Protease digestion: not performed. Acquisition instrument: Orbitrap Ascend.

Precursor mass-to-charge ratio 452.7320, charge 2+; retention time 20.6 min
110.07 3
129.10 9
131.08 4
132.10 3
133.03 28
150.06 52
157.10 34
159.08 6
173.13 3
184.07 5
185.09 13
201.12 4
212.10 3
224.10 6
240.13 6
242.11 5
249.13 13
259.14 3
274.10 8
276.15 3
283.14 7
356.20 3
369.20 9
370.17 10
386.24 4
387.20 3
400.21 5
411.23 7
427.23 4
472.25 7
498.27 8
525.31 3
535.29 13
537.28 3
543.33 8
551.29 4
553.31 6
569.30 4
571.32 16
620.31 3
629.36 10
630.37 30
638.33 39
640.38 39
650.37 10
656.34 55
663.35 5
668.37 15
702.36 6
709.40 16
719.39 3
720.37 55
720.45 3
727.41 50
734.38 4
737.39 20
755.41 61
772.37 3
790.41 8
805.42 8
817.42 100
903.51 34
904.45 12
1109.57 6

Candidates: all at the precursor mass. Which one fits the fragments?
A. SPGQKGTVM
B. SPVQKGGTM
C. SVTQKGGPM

Chosen: A (SPGQKGTVM).

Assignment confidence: confident, 99%
Annotated peaks: 131.08 = int GT-CO | 150.06 = y_1+ | 157.10 = a_2+ | 159.08 = int GT | 173.13 = int TV-CO | 185.09 = b_2+ | 201.12 = int TV | 224.10 = b_3-H2O+ | 242.11 = b_3+ | 249.13 = y_2+ | 283.14 = int PGQ | 369.20 = b_8-H2O++ | 370.17 = b_4+ | 386.24 = int KGTV | 400.21 = y_8-H2O++ | 411.23 = int PGQK | 498.27 = b_5+ | 535.29 = y_5+ | 537.28 = b_6-H2O+ | 569.30 = int PGQKGT | 638.33 = b_7-H2O+ | 656.34 = b_7+ | 663.35 = y_6+ | 702.36 = y_7-H2O+ | 720.37 = y_7+ | 727.41 = a_8+ | 737.39 = b_8-H2O+ | 755.41 = b_8+ | 817.42 = y_8+ | 904.45 = precursor+